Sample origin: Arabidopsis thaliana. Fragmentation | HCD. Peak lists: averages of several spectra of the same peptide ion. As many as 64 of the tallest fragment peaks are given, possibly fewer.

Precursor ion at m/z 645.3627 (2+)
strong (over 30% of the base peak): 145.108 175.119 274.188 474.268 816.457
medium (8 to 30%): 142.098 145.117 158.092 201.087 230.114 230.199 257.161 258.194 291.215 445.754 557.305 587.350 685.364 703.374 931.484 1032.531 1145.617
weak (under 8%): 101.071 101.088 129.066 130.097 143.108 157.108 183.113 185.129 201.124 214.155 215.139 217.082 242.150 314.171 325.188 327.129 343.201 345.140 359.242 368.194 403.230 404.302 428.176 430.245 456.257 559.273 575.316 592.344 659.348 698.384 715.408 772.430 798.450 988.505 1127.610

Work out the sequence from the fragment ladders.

Precursor neutral mass is 1288.711 Da (m/z 645.3627, charge state 2+).

Reading from the C-terminal end, the y series starts at water plus a proton (19.018):
y1 175.119: +156.101 = R
y2 274.188: +99.069 = V
y3 403.230: +129.042 = E
y5 587.350: +184.120 = a gap consistent with A + L/I
y6 715.408: +128.058 = Q
y8 931.484: +216.076 = a gap consistent with C + L/I, or D + T, or E + S
y9 1032.531: +101.047 = T
Last y -> MH+ (whole peptide): 257.19 = L/I with the terminal +144.10

b series, read from the N-terminus, beginning at a proton (1.007):
b1 258.194: +257.187 = L/I with the terminal +144.10
b2 359.242: +101.048 = T
b3 474.268: +115.026 = D
b4 575.316: +101.048 = T
b5 703.374: +128.058 = Q
b6 816.457: +113.083 = L/I

b 816.457 plus y 403.230 differs from the neutral mass plus two protons by 71.04 = A

The peptide that matches is [iTRAQ4plex]-LTDTQLAEVR, with a calculated mass of 1288.711 Da. Note that the steps do not separate L from I.

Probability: 99%
Explained peaks:
mz,ion
101.07,immonium Q
145.11,whole tag
157.11,y1-H2O+
158.09,y1-NH3+
175.12,y1+
185.13,internal-LA
201.09,internal-AE
214.16,internal-QL-CO
217.08,internal-TD
230.11,internal-TQ
230.20,a1+
242.15,internal-QL
257.16,y2-NH3+
258.19,b1+
274.19,y2+
314.17,internal-LAE
325.19,internal-TQL-H2O
327.13,internal-DTQ-H2O
343.20,internal-TQL
345.14,internal-DTQ
359.24,b2+
403.23,y3+
456.26,b3-H2O+
474.27,b3+
557.31,b4-H2O+
575.32,b4+
587.35,y5+
685.36,b5-H2O+
698.38,y6-NH3+
703.37,b5+
715.41,y6+
798.45,b6-H2O+
816.46,b6+
931.48,y8+
1032.53,y9+